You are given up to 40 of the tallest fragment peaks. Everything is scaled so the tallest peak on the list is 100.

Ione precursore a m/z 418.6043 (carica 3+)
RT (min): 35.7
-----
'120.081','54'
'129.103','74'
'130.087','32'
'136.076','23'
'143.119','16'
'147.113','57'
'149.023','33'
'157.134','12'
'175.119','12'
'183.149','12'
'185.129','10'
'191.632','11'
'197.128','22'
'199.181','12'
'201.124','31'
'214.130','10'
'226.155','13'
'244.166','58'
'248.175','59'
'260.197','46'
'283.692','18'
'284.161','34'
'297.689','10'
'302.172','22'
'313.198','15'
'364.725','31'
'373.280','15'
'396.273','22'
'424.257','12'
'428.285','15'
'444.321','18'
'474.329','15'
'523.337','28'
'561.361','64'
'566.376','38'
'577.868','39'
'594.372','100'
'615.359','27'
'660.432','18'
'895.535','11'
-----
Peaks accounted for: 129.10 (a2+); 130.09 (y1-NH3+); 147.11 (y1+); 157.13 (int. IA-CO); 185.13 (int. IA); 214.13 (int. GR); 260.20 (y2+); 284.16 (int. STL-H2O); 297.69 (b6++); 302.17 (int. STL); 313.20 (b3+); 373.28 (y3+); 474.33 (y4+); 523.34 (b5+); 561.36 (y5+); 566.38 (a6+); 577.87 (y11++); 594.37 (b6+); 660.43 (y6+)
Leading candidate: VGRPIAVSTLLK [99%]
Chemical formula: C57H104N16O15
Error: +3.5 ppm
Backbone bonds with an ion: 9 of 11
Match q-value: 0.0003
Neutral mass: 1252.791 Da

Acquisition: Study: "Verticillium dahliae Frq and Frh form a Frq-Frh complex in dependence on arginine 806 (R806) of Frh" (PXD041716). The biological material was derived from Verticillium dahliae JR2. Conditions of this sample: strain: JR2; material: mycelium; medium: simulated xylem medium (liquid); time: 2 days. Digestion protease: trypsin. Peptides were fragmented with HCD and the spectra were recorded on Q Exactive HF.